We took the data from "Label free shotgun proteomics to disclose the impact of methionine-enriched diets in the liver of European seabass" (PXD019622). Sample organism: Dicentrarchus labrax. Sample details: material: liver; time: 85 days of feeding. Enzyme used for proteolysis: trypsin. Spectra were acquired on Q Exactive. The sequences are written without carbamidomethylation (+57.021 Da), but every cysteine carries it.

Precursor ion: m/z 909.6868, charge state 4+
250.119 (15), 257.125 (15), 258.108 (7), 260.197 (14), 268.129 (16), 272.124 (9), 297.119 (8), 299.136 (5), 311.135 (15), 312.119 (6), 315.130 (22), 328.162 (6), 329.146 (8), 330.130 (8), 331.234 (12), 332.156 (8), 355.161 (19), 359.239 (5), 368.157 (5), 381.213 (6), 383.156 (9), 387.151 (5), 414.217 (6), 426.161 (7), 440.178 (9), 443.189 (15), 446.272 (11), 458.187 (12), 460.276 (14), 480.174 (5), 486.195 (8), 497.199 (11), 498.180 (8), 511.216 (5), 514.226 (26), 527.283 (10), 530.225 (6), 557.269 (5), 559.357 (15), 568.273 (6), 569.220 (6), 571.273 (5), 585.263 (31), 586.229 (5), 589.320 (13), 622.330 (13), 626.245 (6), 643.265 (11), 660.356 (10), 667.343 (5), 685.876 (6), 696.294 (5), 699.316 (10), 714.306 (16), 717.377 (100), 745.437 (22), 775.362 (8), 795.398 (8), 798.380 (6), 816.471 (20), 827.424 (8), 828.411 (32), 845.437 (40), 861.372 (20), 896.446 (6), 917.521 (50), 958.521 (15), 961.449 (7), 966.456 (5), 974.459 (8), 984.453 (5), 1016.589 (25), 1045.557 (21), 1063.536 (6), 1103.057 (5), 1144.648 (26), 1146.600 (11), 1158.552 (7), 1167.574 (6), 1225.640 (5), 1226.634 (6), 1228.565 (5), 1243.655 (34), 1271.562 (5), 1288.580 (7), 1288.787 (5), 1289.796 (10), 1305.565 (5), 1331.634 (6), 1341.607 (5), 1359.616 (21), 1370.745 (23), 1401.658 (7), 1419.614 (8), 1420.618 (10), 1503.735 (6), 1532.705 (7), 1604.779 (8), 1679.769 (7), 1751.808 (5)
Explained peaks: 260.197 = y2 +IK; 331.234 = y3 +A; 460.276 = y4 +E; 589.320 = y5 +E; 660.356 = y6 +A; 717.377 = y7 +G; 845.437 = y8 +Q; 958.521 = y9 +L; 1045.557 = y10 +S; 1146.600 = y11 +T; 1243.655 = y12 +P; 622.330 = y12^2+; 1503.735 = y14 +EM; 1604.779 = y15 +T; 1331.634 = y24^2+; 315.130 = b3 +DAQ; 443.189 = b4 +Q; 514.226 = b5 +A; 643.265 = b6 +E; 714.306 = b7 +A; 861.372 = b8 +F; 974.459 = b9 +L; 827.424 = y8-H2O; 828.411 = y8-NH3; 414.217 = y8-H2O^2+; 1225.640 = y12-H2O; 1226.634 = y12-NH3; 1158.552 = y21-NH3^2+; 297.119 = b3-H2O; 426.161 = b4-NH3; 497.199 = b5-NH3; 626.245 = b6-NH3; 696.294 = b7-H2O; 1679.769 = b31-H2O^2+; 257.125 = internal QQ; 258.108 = internal QE; 272.124 = internal AEA; 311.135 = internal QAE-H2O; 312.119 = internal AEE-H2O; 328.162 = internal AQQ; 329.146 = internal QAE; 330.130 = internal AEE; 368.157 = internal HTE; 387.151 = internal GAEE; 527.283 = internal PTSLQ
Putative peptide: DAQQAEAFLNSQEYVLSHTEMPTSLQGAEEAIK (firm, 99%)
Elemental formula: C156H243N41O57S | Theoretical neutral mass: 3634.7097 Da | Precursor mass error: +2.3 ppm | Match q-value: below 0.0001 | From protein: Spectrin beta chain (sptbn2, A0A8C4DBY1) | Order not shown by the fragments: D1-Q3, N10-H18, E20-M21, I32-K33